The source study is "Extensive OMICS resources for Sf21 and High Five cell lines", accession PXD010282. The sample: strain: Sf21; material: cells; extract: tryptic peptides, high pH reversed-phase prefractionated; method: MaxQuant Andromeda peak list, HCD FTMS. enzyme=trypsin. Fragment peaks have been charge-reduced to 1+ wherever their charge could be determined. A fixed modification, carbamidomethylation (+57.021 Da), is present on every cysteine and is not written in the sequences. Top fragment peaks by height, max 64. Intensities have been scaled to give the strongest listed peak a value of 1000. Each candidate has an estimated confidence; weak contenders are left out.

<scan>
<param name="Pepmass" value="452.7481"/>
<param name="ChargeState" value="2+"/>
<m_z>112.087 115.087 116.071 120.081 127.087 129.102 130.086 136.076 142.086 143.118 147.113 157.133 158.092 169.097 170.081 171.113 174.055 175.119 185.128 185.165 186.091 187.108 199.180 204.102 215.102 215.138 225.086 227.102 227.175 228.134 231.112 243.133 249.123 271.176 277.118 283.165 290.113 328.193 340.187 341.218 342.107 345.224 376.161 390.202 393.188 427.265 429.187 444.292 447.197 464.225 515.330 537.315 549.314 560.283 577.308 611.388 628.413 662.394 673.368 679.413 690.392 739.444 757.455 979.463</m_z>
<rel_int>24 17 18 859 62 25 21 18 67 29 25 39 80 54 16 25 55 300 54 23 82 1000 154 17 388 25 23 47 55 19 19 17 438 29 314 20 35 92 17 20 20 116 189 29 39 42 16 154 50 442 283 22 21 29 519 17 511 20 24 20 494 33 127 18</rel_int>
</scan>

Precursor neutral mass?
903.482 Da, which is the difference m/z − 1.00728 multiplied by 2.

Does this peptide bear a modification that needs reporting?
Yes, the peptide bears dioxidation on W6.

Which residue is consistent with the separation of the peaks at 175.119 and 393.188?
Between the peaks lies a gap of 218.069, matching tryptophan (W) with dioxidation, for which the residue mass is 218.069.

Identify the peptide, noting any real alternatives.
1. DVLLAW[Dioxidation]R	probable

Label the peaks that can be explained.
112.09 = Imm-R-NH3; 157.13 = internal-LA-CO; 158.09 = y1-NH3; 175.12 = y1; 185.13 = internal-LA; 187.11 = a2; 199.18 = internal-LL-CO; 215.10 = b2; 227.18 = internal-LL; 290.11 = internal-AW[Dioxidation]; 376.16 = y2-NH3; 393.19 = y2; 447.20 = y3-NH3; 464.23 = y3; 560.28 = y4-NH3; 577.31 = y4; 673.37 = y5-NH3; 690.39 = y5